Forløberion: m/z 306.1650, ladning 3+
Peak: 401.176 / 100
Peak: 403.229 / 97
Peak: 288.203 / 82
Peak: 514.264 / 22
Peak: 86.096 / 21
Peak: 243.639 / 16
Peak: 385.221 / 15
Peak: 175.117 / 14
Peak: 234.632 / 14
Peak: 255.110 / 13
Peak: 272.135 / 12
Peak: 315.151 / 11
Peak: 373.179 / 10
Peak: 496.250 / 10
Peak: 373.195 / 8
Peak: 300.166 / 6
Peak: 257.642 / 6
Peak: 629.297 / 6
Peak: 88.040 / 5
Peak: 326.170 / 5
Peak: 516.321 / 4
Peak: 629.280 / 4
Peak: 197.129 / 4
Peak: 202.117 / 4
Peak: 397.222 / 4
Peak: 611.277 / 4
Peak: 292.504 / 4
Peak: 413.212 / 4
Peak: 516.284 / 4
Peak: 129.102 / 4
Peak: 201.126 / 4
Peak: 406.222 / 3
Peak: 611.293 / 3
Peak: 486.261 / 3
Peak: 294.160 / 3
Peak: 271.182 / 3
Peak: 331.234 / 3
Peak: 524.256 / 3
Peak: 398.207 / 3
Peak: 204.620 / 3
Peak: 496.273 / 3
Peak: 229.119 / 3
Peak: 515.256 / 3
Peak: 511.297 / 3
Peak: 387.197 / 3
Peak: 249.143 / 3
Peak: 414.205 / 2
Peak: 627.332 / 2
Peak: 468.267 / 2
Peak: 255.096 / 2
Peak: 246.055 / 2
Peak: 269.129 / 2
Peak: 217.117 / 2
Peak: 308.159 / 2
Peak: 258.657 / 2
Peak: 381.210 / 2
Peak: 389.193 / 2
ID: DRELDLR, confident, 99%
Molecular formula: C37H65N13O14
Calculated monoisotopic mass: 915.4774 Da
Precursor mass error: -4.6 ppm
Bonds covered: 5 of 6
Organism: Homo sapiens
Order not fixed by the main ion series: D1-R2
Peak annotations:
86.10 → imm L/I
88.04 → a1
175.12 → y1
202.12 → y3++
229.12 → int(LD)
255.11 → b2-NH3
258.66 → y4++
272.14 → b2
288.20 → y2
300.17 → precursor-H2O+++
315.15 → b5++
373.18 → a3
385.22 → y3-H2O
401.18 → b3
403.23 → y3
496.25 → b4-H2O
514.26 → b4
516.32 → y4
611.28 → b5-H2O
629.30 → b5

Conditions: Source species: Homo sapiens. Conditions of this sample: material: induced pluripotent stem cells; strain: 32R1-P32. Proteins were cut into peptides with trypsin. Which instrument? TripleTOF 5600.